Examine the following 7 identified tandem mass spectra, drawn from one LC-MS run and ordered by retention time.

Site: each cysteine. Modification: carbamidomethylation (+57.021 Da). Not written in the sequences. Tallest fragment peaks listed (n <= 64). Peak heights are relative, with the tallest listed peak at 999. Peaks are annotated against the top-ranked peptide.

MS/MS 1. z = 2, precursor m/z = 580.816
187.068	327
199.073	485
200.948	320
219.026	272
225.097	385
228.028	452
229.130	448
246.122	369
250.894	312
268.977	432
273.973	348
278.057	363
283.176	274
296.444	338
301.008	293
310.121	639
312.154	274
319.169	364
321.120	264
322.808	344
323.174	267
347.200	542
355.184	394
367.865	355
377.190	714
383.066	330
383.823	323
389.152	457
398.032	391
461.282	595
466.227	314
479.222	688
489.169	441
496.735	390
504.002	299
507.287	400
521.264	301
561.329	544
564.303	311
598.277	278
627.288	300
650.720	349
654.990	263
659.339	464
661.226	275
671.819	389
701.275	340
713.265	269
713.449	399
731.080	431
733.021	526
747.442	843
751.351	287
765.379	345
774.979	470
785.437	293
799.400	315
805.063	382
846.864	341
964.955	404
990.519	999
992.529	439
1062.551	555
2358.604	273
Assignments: 229.130 = y2-NH3 | 347.200 = y3 | 561.329 = y5 | 747.442 = y7 | 990.519 = y10
Proposed sequence: VAGGESVTITAR, 0.90
Chemical formula: C48H85N15O18 | Intensity explained: 13% | Bond coverage: 4 of 11 | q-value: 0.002 | Source protein: Cytochrome-like protein (fbr, P82857) | Species: Halobacterium salinarum

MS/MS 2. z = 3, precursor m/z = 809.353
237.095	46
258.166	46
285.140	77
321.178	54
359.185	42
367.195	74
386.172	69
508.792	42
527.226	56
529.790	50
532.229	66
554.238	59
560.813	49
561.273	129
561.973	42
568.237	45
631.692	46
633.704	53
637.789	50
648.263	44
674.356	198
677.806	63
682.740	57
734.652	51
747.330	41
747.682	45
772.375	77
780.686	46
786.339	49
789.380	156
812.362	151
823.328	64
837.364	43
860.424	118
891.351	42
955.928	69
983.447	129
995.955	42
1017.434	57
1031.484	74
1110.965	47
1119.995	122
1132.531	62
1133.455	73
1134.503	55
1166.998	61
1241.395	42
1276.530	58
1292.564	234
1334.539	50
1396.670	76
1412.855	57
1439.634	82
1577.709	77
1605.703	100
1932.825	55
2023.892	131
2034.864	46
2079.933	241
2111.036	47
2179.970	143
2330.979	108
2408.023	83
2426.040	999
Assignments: 386.172 = b5-H2O | 561.273 = y5 | 637.789 = y12-H2O(2+) | 674.356 = y6 | 789.380 = y7 | 837.364 = y15-NH3(2+) | 860.424 = y8 | 983.447 = y18(2+) | 1031.484 = y10 | 1110.965 = y22-NH3(2+) | 1132.531 = y11 | 1134.503 = b12 | 1276.530 = b13-H2O | 1292.564 = y12 | 1439.634 = y13 | 2079.933 = y20 | 2426.040 = precursor
Proposed sequence: STGTGGGFANHFCTGNADLNNASR, 0.90
Chemical formula: C98H148N34O37S | Intensity explained: 48% | Bond coverage: 10 of 23 | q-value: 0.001 | Source protein: ABC-type transport system periplasmicsubstrate-binding protein (Probable substrate phosphate) (phoX, Q9HS10) | Species: Halobacterium salinarum

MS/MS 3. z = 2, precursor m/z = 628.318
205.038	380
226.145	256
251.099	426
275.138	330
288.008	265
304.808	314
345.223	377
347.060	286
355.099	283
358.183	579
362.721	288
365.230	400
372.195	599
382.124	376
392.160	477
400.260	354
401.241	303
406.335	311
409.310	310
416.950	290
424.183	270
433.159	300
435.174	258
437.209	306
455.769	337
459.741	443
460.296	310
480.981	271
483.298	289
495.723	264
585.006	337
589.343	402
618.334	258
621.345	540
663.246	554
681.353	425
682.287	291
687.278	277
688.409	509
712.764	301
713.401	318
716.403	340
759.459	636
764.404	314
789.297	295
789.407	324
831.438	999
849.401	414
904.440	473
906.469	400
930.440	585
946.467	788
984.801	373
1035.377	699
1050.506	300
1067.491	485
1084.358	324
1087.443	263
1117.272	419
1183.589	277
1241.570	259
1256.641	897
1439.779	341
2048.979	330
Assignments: 358.183 = b3-NH3 | 688.409 = a6 | 716.403 = b6 | 831.438 = b7 | 946.467 = b8
Proposed sequence: RAFLEVDDYK, 0.85
Chemical formula: C57H86N14O18 | Intensity explained: 13% | Bond coverage: 3 of 9 | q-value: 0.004 | Source protein: Bifunctional short chain isoprenyl diphosphate synthase (ids, Q9HSA8) | Species: Halobacterium salinarum

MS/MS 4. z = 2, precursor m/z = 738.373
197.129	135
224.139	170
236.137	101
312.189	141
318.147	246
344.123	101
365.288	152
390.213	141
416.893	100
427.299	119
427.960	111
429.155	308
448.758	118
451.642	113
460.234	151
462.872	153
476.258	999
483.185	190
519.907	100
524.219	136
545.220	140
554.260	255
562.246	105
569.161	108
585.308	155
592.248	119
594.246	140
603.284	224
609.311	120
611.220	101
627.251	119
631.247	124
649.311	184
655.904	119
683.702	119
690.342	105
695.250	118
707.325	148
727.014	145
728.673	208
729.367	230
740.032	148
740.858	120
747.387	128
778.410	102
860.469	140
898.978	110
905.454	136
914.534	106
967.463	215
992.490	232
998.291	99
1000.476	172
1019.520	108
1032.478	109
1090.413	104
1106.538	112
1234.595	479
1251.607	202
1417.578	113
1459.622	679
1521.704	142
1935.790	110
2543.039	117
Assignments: 224.139 = b2-H2O | 476.258 = y4 | 554.260 = b5-NH3 | 729.367 = precursor-H2O(2+) | 905.454 = y8 | 992.490 = y9 | 1000.476 = b9 | 1106.538 = y10 | 1234.595 = y11
Proposed sequence: QIQNSGMQIPGFR, 0.90
Chemical formula: C63H102N20O19S | Intensity explained: 26% | Bond coverage: 5 of 12 | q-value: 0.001 | Source protein: Protein translocase subunit SecY (secY, Q9HPB1) | Species: Halobacterium salinarum

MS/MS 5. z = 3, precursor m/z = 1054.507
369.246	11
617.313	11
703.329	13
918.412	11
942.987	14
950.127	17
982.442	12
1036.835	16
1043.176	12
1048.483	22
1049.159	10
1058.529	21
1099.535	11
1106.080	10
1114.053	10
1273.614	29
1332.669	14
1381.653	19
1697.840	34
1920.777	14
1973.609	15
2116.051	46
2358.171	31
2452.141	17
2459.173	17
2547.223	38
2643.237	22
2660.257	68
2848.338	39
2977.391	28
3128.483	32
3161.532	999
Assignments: 617.313 = y6 | 703.329 = b7 | 918.412 = b9 | 950.127 = y27(3+) | 1058.529 = y20(2+) | 1114.053 = y21-NH3(2+) | 1273.614 = y24(2+) | 1697.840 = y16 | 2116.051 = y20 | 2358.171 = y22 | 2459.173 = y23 | 2643.237 = y25-NH3 | 2660.257 = y25 | 2848.338 = y27 | 2977.391 = y28
Proposed sequence: LAESTNSTNQSFAISTLGIEHEVDENGAVK, 0.90
Chemical formula: C133H213N37O52 | Intensity explained: 24% | Bond coverage: 10 of 29 | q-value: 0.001

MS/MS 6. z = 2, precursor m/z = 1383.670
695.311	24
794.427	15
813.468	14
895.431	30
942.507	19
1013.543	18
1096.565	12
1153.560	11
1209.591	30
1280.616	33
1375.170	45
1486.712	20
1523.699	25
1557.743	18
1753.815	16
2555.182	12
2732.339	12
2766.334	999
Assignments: 695.311 = y6 | 813.468 = b8 | 895.431 = y8 | 942.507 = b9 | 1013.543 = b10 | 1096.565 = b11-H2O | 1209.591 = y12 | 1280.616 = y13 | 1375.170 = precursor-NH3(2+) | 1486.712 = b15 | 1523.699 = y16 | 1557.743 = b16 | 1753.815 = y18 | 2766.334 = precursor
Proposed sequence: LVDGLTTIEATEGGEAGGSLTVM[Oxidation]GTTNR, 0.90
Chemical formula: C113H192N32O46S | Intensity explained: 96% | Bond coverage: 8 of 27 | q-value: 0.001 | Source protein: Cell surface glycoprotein (csg, P0DME1) | Species: Halobacterium salinarum

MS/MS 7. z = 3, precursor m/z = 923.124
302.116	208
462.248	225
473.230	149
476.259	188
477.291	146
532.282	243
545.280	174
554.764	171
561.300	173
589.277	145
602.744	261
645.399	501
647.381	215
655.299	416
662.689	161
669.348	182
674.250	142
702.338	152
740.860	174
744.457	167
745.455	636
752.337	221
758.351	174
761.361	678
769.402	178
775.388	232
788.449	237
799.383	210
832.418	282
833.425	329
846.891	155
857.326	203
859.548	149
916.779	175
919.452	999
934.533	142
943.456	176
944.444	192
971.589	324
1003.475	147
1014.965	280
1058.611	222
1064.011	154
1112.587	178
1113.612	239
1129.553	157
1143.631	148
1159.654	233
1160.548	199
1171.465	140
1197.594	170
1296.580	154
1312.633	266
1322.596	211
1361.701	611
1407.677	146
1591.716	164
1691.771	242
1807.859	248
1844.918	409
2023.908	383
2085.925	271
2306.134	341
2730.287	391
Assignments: 477.291 = y10-H2O(2+) | 561.300 = b5 | 645.399 = y7 | 744.457 = y8 | 943.456 = b9-NH3 | 971.589 = y10 | 1058.611 = y11 | 1159.654 = y12 | 1361.701 = y14 | 1591.716 = b14-NH3 | 1691.771 = b15-H2O | 2023.908 = b18 | 2306.134 = b21-NH3
Proposed sequence: QAFLTEQAAM[Oxidation]LWDSTSNLVSLVAGAK, 0.90
Chemical formula: C122H195N31O40S | Intensity explained: 23% | Bond coverage: 7 of 25 | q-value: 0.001 | Source protein: ABC-type transport system periplasmic substrate-binding protein (Probable substrateglycerol-3-phosphate) (ugpB, Q9HHQ8) | Species: Halobacterium salinarum
Probable co-eluting peptide: YVALIDLINQYYDDFSATQQTQR, charge 3, m/z 922.45; its peaks: 532.282 = y4 | 788.449 = b7 | 832.418 = y7 | 919.452 = y8 | 1143.631 = b10 | 1296.580 = y11

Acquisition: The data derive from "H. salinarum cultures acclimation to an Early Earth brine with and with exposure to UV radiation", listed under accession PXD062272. The material is from Halobacterium salinarum NRC-1. The study tests whether acclimation of Halobacterium salinarum to Early Earth and Mars analogue brines changes cell envelope composition and affects how well envelope proteins survive UV irradiation in brine. Cell envelope extracts from control and brine-acclimated cultures were incubated in a chaotropic brine (E2), with or without UV exposure, and their proteins were profiled by LC-MS/MS. Sample conditions: strain: NRC-1; material: cell envelope extract; extract: cell envelope proteins, tryptic digest. Peptides were produced with trypsin as the protease. For these measurements the instrument was maXis.